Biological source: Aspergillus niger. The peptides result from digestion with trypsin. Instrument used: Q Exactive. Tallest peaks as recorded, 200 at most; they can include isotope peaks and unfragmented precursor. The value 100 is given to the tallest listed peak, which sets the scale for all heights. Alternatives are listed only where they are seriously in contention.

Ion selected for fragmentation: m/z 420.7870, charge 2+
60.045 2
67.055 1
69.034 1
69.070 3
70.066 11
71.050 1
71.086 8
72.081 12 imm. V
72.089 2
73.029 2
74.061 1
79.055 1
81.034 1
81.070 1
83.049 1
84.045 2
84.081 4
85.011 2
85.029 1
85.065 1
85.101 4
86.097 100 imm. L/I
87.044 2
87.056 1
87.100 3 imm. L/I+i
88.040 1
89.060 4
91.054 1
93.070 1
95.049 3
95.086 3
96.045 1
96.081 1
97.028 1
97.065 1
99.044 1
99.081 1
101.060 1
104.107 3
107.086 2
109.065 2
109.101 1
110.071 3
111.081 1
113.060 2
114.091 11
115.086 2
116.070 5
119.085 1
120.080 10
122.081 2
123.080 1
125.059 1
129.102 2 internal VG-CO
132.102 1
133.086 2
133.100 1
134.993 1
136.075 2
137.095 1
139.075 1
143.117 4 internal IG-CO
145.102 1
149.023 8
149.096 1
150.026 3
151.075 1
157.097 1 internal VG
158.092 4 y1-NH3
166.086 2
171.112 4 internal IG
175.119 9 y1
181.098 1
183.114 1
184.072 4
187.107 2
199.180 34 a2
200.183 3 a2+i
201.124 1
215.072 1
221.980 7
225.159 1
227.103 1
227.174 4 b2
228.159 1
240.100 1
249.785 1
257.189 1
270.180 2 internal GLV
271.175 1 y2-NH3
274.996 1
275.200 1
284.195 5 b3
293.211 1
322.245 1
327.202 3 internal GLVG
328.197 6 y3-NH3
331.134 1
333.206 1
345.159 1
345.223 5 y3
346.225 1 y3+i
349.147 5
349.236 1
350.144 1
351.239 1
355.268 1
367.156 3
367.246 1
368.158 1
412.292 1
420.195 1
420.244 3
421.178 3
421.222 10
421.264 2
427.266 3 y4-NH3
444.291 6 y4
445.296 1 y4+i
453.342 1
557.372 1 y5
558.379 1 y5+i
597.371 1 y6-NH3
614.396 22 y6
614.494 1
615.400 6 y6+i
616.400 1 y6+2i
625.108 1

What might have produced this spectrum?
LIGLVGLR
Confidence: probable, 95%
Lower-ranked matches: none

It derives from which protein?
tripeptidyl-peptidase II (CAN33_0045590, A0A505I438), residues 523 to 530 (not unique: other genes encoding it, 6).

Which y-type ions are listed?
y1, y3, y4, y5 and y6.